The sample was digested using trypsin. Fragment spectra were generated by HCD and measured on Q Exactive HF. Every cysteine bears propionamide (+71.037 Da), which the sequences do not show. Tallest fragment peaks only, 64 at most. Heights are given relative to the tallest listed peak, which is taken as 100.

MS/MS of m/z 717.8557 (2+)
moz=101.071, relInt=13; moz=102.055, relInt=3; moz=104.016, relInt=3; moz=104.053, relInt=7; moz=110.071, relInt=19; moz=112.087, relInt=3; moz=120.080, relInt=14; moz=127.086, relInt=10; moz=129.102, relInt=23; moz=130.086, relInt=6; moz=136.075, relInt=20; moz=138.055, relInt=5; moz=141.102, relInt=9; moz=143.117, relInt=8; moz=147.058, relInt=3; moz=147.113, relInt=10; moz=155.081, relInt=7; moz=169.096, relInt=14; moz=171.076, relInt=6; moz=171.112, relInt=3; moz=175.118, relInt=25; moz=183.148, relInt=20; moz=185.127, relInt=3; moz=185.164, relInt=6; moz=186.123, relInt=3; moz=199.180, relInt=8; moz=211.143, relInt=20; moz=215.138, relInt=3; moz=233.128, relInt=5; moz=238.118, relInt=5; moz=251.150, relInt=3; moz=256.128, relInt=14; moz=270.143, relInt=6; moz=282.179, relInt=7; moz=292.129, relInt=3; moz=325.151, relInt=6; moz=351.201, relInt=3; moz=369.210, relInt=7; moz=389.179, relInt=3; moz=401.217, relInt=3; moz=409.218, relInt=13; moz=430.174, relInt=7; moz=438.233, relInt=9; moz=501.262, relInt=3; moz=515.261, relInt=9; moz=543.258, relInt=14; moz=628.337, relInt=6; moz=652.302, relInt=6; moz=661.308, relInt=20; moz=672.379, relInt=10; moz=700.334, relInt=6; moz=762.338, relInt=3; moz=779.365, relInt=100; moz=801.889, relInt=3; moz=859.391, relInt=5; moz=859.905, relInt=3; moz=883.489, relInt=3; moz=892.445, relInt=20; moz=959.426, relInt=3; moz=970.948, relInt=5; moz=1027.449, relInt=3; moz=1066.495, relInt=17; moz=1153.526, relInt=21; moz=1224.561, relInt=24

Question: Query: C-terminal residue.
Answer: R, that is, arginine.

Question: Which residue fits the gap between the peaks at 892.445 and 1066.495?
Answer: The interval measures 174.050 and matches cysteine (C) with propionamide, residue mass 174.046.

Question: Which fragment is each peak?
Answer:
immonium R-NH3 112.087
immonium F 120.080
internal-PA-CO 141.102
internal-PA 169.096
y1 175.118
a2 183.148
b2 211.143
internal-PAS-H2O 238.118
internal-PAS 256.128
b3 282.179
b4-H2O 351.201
b4 369.210
y3 409.218
internal-PASC 430.174
a5 515.261
b5 543.258
y12-H2O(2+) 652.302
y12(2+) 661.308
y7-NH3 762.338
y7 779.365
y8 892.445
y9 1066.495
y10 1153.526
y11 1224.561

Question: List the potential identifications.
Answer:
  LPASCLPASDSFR (99%)

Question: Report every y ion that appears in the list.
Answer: y1, y3, y7, y8, y9, y10, y11 and y12.

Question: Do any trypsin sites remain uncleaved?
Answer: No missed sites.